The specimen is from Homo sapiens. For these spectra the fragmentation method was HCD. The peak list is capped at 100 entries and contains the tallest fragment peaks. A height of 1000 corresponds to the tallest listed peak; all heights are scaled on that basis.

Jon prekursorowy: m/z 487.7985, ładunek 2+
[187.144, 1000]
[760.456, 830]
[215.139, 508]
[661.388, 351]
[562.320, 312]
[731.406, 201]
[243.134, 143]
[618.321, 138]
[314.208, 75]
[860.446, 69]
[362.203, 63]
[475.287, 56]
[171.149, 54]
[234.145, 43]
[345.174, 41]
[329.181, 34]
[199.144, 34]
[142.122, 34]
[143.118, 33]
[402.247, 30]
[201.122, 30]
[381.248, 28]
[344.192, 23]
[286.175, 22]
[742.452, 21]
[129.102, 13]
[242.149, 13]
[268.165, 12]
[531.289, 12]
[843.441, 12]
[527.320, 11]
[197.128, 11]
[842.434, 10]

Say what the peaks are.
234.145: y2 +SK
362.203: y3 +Q
475.287: y4 +L
562.320: y5 +S
661.388: y6 +V
760.456: y7 +V
215.139: b2 +TI
314.208: b3 +V
129.102: y1-H2O
344.192: y3-H2O
345.174: y3-NH3
742.452: y7-H2O
197.128: b2-H2O
187.144: a2
171.149: VV-CO internal
199.144: VV internal
201.122: SL internal
242.149: LQ internal
268.165: VVS-H2O internal
286.175: VVS internal
329.181: SLQ internal

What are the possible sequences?
TIVVSLQSK, 99%

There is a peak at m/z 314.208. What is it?
The ion observed at m/z 314.208 is b3. It represents the first 3 residues (TIV), charge 1+.

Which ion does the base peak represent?
The signal at m/z 187.144 corresponds to a2, namely the first 2 residues (TI), charge 1+, minus CO.

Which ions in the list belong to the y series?
y2, y3, y4, y5, y6 and y7.

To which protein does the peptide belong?
Syntaxin-5 (STX5, Q13190), residues 174 to 182.